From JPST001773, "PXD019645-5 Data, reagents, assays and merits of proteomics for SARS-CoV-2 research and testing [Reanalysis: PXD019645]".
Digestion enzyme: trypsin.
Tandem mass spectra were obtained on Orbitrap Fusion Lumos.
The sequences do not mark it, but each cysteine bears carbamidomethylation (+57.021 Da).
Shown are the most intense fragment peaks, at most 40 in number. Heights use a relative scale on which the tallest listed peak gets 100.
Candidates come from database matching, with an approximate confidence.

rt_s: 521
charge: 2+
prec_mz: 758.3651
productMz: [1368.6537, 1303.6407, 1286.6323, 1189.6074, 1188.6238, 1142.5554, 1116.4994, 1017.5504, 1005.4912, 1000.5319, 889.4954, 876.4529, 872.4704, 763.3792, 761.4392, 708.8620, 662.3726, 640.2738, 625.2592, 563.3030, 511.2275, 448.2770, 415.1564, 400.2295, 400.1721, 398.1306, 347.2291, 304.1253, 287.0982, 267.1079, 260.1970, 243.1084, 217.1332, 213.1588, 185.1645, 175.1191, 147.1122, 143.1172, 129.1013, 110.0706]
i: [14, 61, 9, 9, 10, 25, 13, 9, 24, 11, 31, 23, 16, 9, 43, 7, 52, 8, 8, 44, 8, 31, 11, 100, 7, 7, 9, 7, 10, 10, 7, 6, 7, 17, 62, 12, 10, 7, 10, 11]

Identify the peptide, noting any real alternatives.
FPEHELTFDPQR, very strong

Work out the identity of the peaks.
400.2295: y3, 1142.5554: y9, 1005.4912: y8, 876.4529: y7, 1368.6537: y11, 1116.4994: b9, 175.1191: y1, 110.0706: imm H, 763.3792: y6, 511.2275: b4, 640.2738: b5, 217.1332: a2

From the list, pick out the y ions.
y1, y3, y6, y7, y8, y9 and y11.

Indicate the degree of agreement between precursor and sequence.
m/z (calc) = 758.3650; error = +0.2 ppm.